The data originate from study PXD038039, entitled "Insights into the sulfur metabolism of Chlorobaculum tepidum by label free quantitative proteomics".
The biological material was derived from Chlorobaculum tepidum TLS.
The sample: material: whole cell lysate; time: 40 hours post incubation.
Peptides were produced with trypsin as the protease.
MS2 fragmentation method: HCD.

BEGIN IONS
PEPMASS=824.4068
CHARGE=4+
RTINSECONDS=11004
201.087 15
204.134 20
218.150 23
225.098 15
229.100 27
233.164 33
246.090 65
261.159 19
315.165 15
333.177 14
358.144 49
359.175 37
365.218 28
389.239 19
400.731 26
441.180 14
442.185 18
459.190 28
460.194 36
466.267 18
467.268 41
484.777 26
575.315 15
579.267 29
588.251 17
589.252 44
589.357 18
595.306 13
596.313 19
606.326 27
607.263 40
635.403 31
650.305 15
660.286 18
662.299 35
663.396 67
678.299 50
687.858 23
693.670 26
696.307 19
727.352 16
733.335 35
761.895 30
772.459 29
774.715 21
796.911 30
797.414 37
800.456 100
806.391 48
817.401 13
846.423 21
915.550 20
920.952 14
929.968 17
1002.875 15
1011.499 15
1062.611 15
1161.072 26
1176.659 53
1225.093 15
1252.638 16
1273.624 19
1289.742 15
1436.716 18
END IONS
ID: RFLVFHPAWGYFAHEYGLEQIAAEEEGK
P(correct): 99%
Other candidates: none close
Modified residues: none | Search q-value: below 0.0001 | Source protein: Adhesion protein, putative (CT2106, Q8KAQ0) | Protein's organism: Chlorobaculum tepidum | Observed mass: 3293.598 Da | Order not shown by the fragments: R1-F5, P7-A8, W9-G10, F12-A13, H14-E15, L18-E19, A23-E25, G27-K28
Ions assigned: y(2) 204.134, y(3) 333.177, y(6) 662.299, y(7) 733.335, y(8) 846.423, y(12) 1273.624, b(5) 663.396, b(6) 800.456, b(6) 2+ 400.731, b(8) 2+ 484.777, b(10) 2+ 606.326, b(11) 2+ 687.858, b(13) 2+ 796.911, b(15) 2+ 929.968, b(16) 2+ 1011.499, b(17) 3+ 693.670, b(19) 2+ 1161.072, b(20) 2+ 1225.093, y(3)-H2O 315.165, b(15)-H2O 2+ 920.952, a(5) 635.403, a(6) 772.459, b(13) 2+ 13C 797.414